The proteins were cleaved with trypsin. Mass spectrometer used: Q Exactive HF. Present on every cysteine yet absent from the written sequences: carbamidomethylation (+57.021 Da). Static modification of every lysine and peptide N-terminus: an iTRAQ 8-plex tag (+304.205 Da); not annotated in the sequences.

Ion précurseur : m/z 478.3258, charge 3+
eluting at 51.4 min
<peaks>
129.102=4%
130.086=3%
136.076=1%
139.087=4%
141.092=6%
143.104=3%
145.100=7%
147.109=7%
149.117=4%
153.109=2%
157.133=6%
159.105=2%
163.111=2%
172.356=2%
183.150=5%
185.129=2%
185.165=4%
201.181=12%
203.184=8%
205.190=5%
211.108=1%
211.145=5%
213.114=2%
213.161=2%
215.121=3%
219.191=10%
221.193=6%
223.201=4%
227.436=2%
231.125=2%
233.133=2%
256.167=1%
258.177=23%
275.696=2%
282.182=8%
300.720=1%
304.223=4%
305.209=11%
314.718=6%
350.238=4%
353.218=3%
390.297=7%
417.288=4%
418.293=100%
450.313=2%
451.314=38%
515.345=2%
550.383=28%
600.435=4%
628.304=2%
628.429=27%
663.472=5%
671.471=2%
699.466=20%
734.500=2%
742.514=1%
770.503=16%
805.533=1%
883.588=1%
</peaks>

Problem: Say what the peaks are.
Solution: {"418.293": "b1", "451.314": "y1", "550.383": "y2", "628.429": "b3", "699.466": "b4", "770.503": "b5", "305.209": "intact tag", "282.182": "int PLA", "390.297": "a1", "157.133": "int LA-28", "183.150": "int PL-28", "211.145": "int PL", "663.472": "y3", "185.165": "int IV-28", "600.435": "a3", "353.218": "int PLAA", "185.129": "int LA", "734.500": "y4", "515.345": "b2", "671.471": "a4", "213.161": "int IV", "275.696": "y2^2+", "883.588": "b6", "805.533": "y5"}

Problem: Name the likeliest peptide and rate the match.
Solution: {"LPLAAIVK": 0.99}

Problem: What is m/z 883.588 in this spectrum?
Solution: m/z 883.588 corresponds to b6, i.e. the first 6 residues (LPLAAI), charge 1+.

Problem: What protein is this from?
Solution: Metastasis-associated protein MTA2 (MTA2, G1DGA1), residues 515 to 522 (other genes whose proteins hold it: 1).

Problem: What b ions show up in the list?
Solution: b1, b2, b3, b4, b5 and b6.

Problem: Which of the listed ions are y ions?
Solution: y1, y2, y3, y4 and y5.